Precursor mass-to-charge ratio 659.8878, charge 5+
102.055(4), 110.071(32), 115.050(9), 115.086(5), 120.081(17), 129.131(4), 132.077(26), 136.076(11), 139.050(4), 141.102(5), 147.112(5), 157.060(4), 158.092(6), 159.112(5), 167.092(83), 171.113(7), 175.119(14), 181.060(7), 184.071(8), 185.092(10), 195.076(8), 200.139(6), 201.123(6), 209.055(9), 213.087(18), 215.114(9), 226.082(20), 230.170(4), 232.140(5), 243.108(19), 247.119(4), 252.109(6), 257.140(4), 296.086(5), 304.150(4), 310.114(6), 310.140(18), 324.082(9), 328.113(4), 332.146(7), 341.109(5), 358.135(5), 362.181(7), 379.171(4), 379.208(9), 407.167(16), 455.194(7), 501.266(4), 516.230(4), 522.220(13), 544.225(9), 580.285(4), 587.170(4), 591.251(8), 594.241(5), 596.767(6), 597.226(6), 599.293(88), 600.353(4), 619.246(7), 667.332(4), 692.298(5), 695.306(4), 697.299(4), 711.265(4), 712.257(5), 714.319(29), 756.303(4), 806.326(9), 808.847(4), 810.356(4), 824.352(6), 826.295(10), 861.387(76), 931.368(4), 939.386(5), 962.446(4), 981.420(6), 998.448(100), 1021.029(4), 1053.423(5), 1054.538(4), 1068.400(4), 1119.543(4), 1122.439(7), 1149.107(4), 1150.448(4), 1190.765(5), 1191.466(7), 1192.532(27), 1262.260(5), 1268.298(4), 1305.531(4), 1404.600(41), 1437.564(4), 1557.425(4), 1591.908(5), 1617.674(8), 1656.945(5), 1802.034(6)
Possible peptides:
1. NQDNEDTHNINSVTPPDPDH[+57.0215]HFDGYFGR: high, 90%
PTMs: carbamidomethylation on H20 | Chemical formula: C140H195N43O51 | Monoisotopic mass: 3294.3987 Da | Precursor mass error: +1.2 ppm | Explained intensity: 62% | Cleavages seen: 13 of 27 | Protein match: Nacre apextrin-like protein 1 (A0A0K0PV08) | Location: 43-70 | Organism: Mytilus galloprovincialis
Fragment matches:
102.055,immonium E
110.071,immonium H
120.081,immonium F
136.076,immonium Y
158.092,y1-NH3
175.119,y1
185.092,internal-PD-CO
201.123,internal-VT
213.087,internal-PD
215.114,a2
226.082,b2-NH3
232.140,y2
243.108,b2
252.109,internal-HN
304.150,internal-H[+57.0215]H-CO
310.114,internal-DH[+57.0215]
310.140,internal-PPD
328.113,internal-DPD
332.146,internal-H[+57.0215]H
341.109,b3-NH3
358.135,b3
362.181,y3-NH3
379.208,y3
407.167,internal-PDH[+57.0215]
522.220,internal-PPDPD
544.225,internal-PDH[+57.0215]H
594.241,internal-DH[+57.0215]HF
596.767,y9++
599.293,y5
619.246,internal-PDPDH[+57.0215]
697.299,y6-NH3
714.319,y6
756.303,internal-PDPDH[+57.0215]H
808.847,y13++
861.387,y7
981.420,y8-NH3
998.448,y8
1068.400,b9
1192.532,y9
1404.600,y11

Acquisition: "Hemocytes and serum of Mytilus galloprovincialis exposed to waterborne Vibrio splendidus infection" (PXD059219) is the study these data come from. Derived from Mytilus galloprovincialis. Conditions of this sample: run type: fraction series; material: hemocytes; tmt mix: 5 control and 5 Vibrio splendidus infected pools; fraction: high pH fraction 1. Protease: trypsin. Spectra were acquired on LTQ Orbitrap Elite.